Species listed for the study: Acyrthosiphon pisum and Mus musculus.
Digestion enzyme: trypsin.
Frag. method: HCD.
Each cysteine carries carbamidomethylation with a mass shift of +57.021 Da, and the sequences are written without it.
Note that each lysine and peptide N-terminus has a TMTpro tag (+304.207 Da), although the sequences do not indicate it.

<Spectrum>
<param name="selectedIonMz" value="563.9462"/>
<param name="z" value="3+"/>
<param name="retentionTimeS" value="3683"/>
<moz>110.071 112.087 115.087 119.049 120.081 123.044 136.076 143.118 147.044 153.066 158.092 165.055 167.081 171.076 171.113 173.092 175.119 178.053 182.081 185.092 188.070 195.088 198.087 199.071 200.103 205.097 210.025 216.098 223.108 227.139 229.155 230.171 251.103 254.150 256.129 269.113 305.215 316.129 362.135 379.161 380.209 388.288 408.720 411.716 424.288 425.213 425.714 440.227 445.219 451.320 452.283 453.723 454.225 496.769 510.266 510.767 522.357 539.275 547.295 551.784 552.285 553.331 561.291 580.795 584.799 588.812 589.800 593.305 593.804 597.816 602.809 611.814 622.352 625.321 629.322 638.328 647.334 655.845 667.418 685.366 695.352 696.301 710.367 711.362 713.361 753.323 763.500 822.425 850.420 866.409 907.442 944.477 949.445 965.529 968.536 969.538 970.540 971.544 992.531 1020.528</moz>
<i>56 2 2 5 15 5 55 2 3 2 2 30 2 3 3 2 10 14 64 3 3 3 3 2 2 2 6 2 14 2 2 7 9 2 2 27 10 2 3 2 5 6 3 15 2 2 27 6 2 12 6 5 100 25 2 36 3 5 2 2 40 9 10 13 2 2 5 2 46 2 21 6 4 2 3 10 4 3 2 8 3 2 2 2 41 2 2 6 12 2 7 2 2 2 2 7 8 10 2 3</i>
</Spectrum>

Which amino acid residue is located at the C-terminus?
Y, tyrosine.

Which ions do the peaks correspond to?
Imm-H at 110.071; Imm-F at 120.081; Imm-Y at 136.076; GL-CO internal at 143.118; GL internal at 171.113; TA internal at 173.092; y1 at 182.081; HG internal at 195.088; QS-H2O internal at 198.087; AQ internal at 200.103; QS internal at 216.098; y2-H2O at 251.103; y2 at 269.113; cleaved tag at 305.215; y3-H2O at 379.161; a1 at 424.288; b4²⁺ at 425.714; b5-H2O²⁺ at 445.219; b1 at 452.283; b5²⁺ at 454.225; b6²⁺ at 510.767; b7-H2O²⁺ at 552.285; b2 at 553.331; b7²⁺ at 561.291; b8-H2O²⁺ at 602.809; b8²⁺ at 611.814; b9-H2O²⁺ at 638.328; b9²⁺ at 647.334; a3 at 685.366; b3-H2O at 695.352; b10²⁺ at 711.362; b3 at 713.361; a4 at 822.425; b4 at 850.420; b5 at 907.442; a6 at 992.531; b6 at 1020.528

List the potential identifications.
FTCHGLTTAQSY
Estimated confidence: 99%

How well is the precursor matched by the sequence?
From the calculated m/z, 563.9457, an error of +0.9 ppm follows.

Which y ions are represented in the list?
y1 and y2.

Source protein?
Myomesin-1 (Myom1, Q62234, Mus musculus), residues 776 to 787.